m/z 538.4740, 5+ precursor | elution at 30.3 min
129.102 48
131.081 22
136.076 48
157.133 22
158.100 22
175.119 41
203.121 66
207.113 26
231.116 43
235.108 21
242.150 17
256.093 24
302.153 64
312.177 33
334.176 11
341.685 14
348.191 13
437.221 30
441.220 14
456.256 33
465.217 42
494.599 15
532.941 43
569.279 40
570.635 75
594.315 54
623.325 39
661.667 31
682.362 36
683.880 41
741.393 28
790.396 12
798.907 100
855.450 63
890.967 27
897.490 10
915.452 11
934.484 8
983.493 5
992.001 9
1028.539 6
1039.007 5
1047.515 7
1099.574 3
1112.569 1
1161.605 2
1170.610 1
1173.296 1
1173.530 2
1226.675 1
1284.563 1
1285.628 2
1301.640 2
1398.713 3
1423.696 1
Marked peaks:
175.119  y1
312.177  y2
441.220  y3
569.279  y4
682.362  y5
341.685  y5++
897.490  y7
683.880  y11++
456.256  y11+++
741.393  y12++
494.599  y12+++
798.907  y13++
532.941  y13+++
855.450  y14++
570.635  y14+++
890.967  y15++
594.315  y15+++
934.484  y16++
623.325  y16+++
992.001  y17++
661.667  y17+++
1112.569  y19++
231.116  b2
302.153  b3
465.217  b4
790.396  y13-NH3++
983.493  y17-NH3++
1047.515  y18-NH3++
203.121  a2
437.221  a4
207.113  internal AY-CO
235.108  internal AY
242.150  internal LQ
334.176  internal VAY
348.191  internal AYL
136.076  Y immonium
Likeliest peptide: MVAYLQDSALDDERLASKLQEHR
Estimated confidence: 0.99
Chemical formula: C114H186N34O39S | Monoisotopic mass: 2687.3337 Da | Error: -0.0 ppm | Cleavages seen: 16 of 22 | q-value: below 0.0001 | Protein: GRB10-interacting GYF protein 2 (GIGYF2, Q6Y7W6) | Residues: 498-520 | Taxon: Homo sapiens | Precursor neutral mass: 2687.334 Da | Order taken from the database: M1-V2, L5-Q6, E13-A16, S17-K18

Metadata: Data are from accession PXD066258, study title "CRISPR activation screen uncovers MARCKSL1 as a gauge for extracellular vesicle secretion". Sample species: Homo sapiens. The protease here was trypsin. Fragmentation technique: HCD.